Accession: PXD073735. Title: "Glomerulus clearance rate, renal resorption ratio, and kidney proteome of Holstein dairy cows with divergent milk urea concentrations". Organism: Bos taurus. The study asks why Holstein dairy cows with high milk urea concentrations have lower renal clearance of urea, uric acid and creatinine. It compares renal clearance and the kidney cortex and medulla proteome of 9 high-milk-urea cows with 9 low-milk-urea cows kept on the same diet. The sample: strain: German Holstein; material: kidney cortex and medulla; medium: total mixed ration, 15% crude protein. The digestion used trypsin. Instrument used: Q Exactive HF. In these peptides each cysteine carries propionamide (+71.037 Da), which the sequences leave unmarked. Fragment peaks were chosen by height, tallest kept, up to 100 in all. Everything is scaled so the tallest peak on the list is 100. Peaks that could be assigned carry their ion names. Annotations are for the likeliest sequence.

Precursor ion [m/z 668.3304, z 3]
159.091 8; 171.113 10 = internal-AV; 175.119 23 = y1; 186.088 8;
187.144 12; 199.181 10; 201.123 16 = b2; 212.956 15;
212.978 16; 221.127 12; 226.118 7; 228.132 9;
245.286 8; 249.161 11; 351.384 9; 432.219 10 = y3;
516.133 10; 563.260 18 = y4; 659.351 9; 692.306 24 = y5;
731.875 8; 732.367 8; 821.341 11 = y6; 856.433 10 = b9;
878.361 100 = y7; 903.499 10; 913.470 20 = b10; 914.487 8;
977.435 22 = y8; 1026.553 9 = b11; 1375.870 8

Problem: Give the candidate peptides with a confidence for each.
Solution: LSVDEAVAAGLVGEEMQER (99%)

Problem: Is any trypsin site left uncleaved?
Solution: Count: 0.

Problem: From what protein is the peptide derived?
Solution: Epiplakin 1 (EPPK1, A0A3Q1LMV9), residues 1947 to 1965.

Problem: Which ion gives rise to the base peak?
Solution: What appears at m/z 878.361 is y7, namely the last 7 residues (GEEMQER), charge 1+.